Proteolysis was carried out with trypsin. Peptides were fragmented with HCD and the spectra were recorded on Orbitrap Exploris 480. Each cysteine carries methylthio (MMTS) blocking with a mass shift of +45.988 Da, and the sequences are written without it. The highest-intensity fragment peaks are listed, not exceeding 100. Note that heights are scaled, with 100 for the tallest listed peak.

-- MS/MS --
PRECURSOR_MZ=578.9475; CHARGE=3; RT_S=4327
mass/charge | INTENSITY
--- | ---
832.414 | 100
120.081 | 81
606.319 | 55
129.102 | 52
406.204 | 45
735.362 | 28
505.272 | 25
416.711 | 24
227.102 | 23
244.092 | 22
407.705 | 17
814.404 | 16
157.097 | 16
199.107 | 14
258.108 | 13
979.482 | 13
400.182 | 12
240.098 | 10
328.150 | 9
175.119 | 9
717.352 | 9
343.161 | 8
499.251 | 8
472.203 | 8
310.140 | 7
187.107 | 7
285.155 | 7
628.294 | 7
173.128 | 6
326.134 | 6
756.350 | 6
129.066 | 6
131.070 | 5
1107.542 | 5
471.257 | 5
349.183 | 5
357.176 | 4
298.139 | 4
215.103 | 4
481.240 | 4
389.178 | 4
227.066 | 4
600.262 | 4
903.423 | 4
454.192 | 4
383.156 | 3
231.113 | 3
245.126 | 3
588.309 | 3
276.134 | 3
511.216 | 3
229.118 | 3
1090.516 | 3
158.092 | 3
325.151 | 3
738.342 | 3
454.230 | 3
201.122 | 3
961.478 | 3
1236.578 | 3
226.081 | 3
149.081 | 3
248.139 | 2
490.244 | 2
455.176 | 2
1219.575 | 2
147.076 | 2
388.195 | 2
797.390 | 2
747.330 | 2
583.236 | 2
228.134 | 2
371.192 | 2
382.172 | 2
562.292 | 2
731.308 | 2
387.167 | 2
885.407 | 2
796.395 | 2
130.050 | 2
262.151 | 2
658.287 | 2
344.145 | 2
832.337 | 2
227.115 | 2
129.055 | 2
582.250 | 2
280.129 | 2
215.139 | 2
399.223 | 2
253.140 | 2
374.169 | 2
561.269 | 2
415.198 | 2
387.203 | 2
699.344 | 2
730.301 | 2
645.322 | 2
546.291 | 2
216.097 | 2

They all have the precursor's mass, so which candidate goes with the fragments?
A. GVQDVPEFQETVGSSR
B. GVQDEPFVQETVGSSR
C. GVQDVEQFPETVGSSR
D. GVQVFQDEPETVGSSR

C: GVQDVEQFPETVGSSR.

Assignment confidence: almost certain, 99%
Interpreted peaks: 175.119: y1 +R, 262.151: y2 +S, 349.183: y3 +S, 406.204: y4 +G, 505.272: y5 +V, 253.140: y5(2+), 606.319: y6 +T, 735.362: y7 +E, 832.414: y8 +P, 416.711: y8(2+), 979.482: y9 +F, 490.244: y9(2+), 1107.542: y10 +Q, 1236.578: y11 +E, 157.097: b2 +GV, 285.155: b3 +Q, 400.182: b4 +D, 499.251: b5 +V, 628.294: b6 +E, 756.350: b7 +Q, 903.423: b8 +F, 158.092: y1-17, 245.126: y2-17, 388.195: y4-18, 389.178: y4-17, 588.309: y6-18, 717.352: y7-18, 814.404: y8-18, 407.705: y8-18(2+), 961.478: y9-18, 1090.516: y10-17, 382.172: b4-18, 383.156: b4-17, 481.240: b5-18, 738.342: b7-18, 885.407: b8-18, 129.102: a2, 471.257: a5, 173.128: internal TV-28, 187.107: internal DV-28, 199.107: internal PE-28, 201.122: internal TV, 215.103: internal DV, 216.097: internal QD-28, 227.102: internal PE, 228.134: internal VQ, 229.118: internal VE, 240.098: internal EQ-18, 244.092: internal QD, 248.139: internal QF-28, 258.108: internal EQ, 276.134: internal QF, 310.140: internal PET-18, 326.134: internal DVE-18, 328.150: internal PET, 343.161: internal VQD, 344.145: internal DVE, 357.176: internal VEQ, 374.169: internal FPE, 472.203: internal QDVE, 120.081: F immonium